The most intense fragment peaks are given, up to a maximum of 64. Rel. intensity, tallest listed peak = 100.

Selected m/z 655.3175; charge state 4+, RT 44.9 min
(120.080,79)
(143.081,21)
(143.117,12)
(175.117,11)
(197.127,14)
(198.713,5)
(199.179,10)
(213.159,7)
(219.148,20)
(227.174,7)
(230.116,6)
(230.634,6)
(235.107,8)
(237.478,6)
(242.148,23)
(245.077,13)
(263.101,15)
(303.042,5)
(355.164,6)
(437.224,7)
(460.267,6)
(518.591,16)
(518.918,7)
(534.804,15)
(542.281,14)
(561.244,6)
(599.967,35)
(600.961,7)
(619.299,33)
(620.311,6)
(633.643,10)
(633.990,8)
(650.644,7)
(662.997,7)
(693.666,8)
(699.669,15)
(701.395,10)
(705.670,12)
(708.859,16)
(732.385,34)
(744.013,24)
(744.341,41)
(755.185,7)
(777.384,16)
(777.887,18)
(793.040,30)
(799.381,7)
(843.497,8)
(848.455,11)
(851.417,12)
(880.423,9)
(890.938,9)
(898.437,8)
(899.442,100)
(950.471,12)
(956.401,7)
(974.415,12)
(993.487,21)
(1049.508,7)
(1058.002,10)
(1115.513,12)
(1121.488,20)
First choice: AAVFDESTPFHATLEELANDRER
How sure: confident, 99%
Lower-ranked matches: none
Molecular formula: C113H172N32O40
Calculated mass: 2617.2409 Da
Mass error: +0.0 ppm
Intensity explained: 58%
Fragment assignments: 120.080 imm(F) | 143.081 b2 | 175.117 y1 | 230.634 y3++ | 235.107 int(FD-CO) | 242.148 b3 | 245.077 int(DE) | 263.101 int(FD) | 437.224 y7++ | 518.591 y13+++ | 599.967 y15+++ | 633.643 y16+++ | 705.670 y18+++ | 708.859 y12++ | 744.013 y19+++ | 744.341 y19+++ isotope | 777.384 y13++ | 777.887 y13++ isotope | 793.040 y20+++ | 890.938 y15-NH3++ | 899.442 y15++ | 993.487 y17++ | 1058.002 y18++ | 1115.513 y19++

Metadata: The digesting enzyme was trypsin. Instrument: Orbitrap Exploris 480, HCD.